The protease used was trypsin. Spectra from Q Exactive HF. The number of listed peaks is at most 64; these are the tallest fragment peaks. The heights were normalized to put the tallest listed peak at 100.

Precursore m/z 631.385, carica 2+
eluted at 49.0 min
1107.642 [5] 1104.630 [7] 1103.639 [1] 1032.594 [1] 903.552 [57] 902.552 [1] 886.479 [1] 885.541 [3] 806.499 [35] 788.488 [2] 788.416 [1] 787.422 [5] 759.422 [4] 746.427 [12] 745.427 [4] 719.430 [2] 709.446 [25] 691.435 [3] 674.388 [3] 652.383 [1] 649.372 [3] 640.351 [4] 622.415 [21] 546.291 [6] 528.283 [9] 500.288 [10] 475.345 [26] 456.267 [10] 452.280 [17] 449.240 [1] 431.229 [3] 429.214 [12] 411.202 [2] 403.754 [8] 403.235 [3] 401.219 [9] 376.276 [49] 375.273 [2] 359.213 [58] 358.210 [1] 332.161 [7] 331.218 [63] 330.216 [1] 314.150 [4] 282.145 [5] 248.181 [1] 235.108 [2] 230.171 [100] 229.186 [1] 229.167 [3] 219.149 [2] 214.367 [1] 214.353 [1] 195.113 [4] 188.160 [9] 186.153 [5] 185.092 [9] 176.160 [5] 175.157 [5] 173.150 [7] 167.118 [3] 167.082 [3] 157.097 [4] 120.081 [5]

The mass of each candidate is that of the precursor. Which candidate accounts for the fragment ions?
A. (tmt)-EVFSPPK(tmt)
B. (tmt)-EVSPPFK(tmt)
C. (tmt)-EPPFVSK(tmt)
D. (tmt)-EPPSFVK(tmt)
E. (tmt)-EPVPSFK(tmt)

The answer is (tmt)-EPPSFVK(tmt), option D.

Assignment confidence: 99%
What each peak is:
- imm F, 120.081
- int(PS-28), 157.097
- int(PS-18), 167.082
- int(PP-28), 167.118
- int(PS), 185.092
- int(PP), 195.113
- tag ion, 230.171
- int(SF), 235.108
- int(PPS), 282.145
- int(PSF-18), 314.150
- a1, 331.218
- int(PSF), 332.161
- b1, 359.213
- y1, 376.276
- y5^2, 403.754
- int(PPSF), 429.214
- int(PSFV), 431.229
- y6^2, 452.280
- b2, 456.267
- y2, 475.345
- int(PPSFV), 528.283
- y3, 622.415
- b4, 640.351
- y4-18, 691.435
- y4, 709.446
- a5, 759.422
- b5, 787.422
- y5-18, 788.488
- y5, 806.499
- y6-18, 885.541
- y6, 903.552